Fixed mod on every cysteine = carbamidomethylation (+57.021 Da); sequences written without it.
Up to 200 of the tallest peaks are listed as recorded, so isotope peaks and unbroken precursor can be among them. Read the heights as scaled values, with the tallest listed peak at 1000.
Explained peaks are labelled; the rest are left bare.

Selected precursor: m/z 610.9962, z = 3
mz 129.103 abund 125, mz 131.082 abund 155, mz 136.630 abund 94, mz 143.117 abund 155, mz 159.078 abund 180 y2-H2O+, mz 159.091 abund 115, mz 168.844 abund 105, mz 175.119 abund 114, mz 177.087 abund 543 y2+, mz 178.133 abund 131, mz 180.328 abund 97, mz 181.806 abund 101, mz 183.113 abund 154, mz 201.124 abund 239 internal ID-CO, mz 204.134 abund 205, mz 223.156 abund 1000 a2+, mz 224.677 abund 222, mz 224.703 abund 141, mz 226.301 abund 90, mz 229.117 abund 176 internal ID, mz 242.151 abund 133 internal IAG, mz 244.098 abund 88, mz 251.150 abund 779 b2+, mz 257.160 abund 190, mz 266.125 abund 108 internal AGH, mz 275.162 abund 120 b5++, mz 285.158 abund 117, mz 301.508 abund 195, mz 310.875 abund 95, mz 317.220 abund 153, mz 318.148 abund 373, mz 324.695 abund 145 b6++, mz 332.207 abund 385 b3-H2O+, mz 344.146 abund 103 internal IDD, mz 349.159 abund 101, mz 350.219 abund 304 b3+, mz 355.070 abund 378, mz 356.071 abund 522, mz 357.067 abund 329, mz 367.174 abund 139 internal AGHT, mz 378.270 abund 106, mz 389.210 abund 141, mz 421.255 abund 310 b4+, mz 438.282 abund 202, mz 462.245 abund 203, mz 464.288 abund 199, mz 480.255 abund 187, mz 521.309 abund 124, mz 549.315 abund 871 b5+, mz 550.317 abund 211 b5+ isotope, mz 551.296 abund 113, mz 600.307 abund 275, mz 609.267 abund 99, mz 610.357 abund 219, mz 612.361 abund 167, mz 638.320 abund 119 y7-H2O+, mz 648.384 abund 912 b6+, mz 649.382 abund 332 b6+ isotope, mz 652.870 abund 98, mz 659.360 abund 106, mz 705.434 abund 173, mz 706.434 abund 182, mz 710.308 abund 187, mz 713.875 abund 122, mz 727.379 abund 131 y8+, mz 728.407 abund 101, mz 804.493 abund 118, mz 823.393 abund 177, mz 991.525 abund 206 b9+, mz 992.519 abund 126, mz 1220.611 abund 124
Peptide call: HIVAQVIDDIAGHTLASA
Certainty: strong
Alternative assignments: none found
Elemental formula: C80H131N23O26; Calculated mass: 1829.9636 Da; Backbone bonds with an ion: 8 of 17; Protein: Large ribosomal subunit protein uL18 (rplR, A0ABY6IA56); Residues: 46-63; Species: Streptomyces peucetius; Neutral mass: 1829.967 Da; Order not fixed by the main ion series: H1-I2, I7-D9, A11-A16, S17-A18

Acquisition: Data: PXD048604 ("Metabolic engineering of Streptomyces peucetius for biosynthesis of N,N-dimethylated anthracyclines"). Sample species: Streptomyces peucetius subsp. caesius. Digestion protease: trypsin. How were the spectra acquired? On Q Exactive HF, using HCD.